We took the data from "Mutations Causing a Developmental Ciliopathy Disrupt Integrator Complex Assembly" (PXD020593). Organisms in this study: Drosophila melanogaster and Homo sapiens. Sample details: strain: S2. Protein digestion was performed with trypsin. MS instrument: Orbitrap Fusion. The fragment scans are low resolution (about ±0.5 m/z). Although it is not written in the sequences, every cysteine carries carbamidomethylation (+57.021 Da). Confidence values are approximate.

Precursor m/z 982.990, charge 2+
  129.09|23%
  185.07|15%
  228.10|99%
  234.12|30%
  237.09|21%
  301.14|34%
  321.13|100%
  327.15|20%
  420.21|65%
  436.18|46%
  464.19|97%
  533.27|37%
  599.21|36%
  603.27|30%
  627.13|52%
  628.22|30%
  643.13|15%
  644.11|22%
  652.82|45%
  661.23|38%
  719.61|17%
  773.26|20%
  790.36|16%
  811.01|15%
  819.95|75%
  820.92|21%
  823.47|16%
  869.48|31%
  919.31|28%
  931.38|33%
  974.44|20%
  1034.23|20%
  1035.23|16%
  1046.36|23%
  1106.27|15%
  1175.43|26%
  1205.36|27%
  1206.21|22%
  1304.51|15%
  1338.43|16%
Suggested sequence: VQVHYYEDGNVQLVSSK (99%)
Modified residues: none | Molecular formula: C87H133N23O29 | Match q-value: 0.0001 | Source protein: F-actin-capping protein subunit alpha (cpa, Q9W2N0) | Protein's organism: Drosophila melanogaster | Measured neutral mass: 1963.965 Da
Ions assigned:
y2 234.12
y3 321.13
y4 420.21
y5 533.27
y6 661.23
y9 931.38
y10 1046.36
y11 1175.43
y12 1338.43
y14^2+ 819.95
y15^2+ 869.48
b2 228.10
b3 327.15
b4 464.19
b5 627.13
b6 790.36
b7 919.31
b8 1034.23
b10 1205.36
b10^2+ 603.27
b11 1304.51
b11^2+ 652.82
y1-H2O 129.09
y6-H2O 643.13
y14-H2O^2+ 811.01
b6-NH3 773.26
a4 436.18
a5 599.21
b8 isotope 1035.23
b10 isotope 1206.21